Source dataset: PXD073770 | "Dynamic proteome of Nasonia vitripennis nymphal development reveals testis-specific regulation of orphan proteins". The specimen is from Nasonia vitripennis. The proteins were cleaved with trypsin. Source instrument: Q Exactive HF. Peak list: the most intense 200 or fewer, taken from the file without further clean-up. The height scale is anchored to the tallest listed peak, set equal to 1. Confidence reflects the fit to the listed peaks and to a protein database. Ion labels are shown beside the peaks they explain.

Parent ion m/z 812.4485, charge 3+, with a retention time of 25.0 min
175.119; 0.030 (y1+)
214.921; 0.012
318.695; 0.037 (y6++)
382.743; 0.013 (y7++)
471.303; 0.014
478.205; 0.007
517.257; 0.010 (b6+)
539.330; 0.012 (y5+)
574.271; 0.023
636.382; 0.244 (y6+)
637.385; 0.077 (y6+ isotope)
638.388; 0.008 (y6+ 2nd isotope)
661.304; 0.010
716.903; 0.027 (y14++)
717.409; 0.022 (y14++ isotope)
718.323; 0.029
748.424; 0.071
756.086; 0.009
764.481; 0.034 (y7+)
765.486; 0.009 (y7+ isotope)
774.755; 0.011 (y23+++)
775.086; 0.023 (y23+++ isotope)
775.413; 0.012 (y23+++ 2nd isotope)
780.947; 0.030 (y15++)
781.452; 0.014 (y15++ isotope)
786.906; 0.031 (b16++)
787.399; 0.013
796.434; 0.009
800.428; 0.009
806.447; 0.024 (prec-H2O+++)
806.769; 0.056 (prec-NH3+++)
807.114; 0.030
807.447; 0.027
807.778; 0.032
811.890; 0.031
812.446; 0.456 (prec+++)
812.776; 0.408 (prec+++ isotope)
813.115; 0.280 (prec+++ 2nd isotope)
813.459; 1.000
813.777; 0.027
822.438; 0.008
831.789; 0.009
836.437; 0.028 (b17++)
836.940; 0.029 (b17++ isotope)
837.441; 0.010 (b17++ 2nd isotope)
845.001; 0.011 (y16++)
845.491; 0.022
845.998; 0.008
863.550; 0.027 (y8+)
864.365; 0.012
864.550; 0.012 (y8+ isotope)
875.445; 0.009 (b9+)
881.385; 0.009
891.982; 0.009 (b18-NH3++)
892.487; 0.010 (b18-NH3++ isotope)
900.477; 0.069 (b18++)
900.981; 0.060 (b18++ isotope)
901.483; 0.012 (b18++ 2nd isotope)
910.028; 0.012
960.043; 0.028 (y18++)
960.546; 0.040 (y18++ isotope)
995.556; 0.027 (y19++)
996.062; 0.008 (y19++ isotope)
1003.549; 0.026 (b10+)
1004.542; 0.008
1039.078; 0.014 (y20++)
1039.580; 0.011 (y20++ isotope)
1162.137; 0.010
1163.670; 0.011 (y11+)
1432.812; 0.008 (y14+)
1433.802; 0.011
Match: IGSTSATEKKPTANGEVKPPPIGR, probability 0.99
Modifications: none; Formula: C105H179N31O35; Intensity explained: 61%; Cleavages seen: 13 of 23; Organism: Nasonia vitripennis; Residues whose order the peaks leave open: G2-T4, T7-E8, P11-A13, N14-E16, P20-G23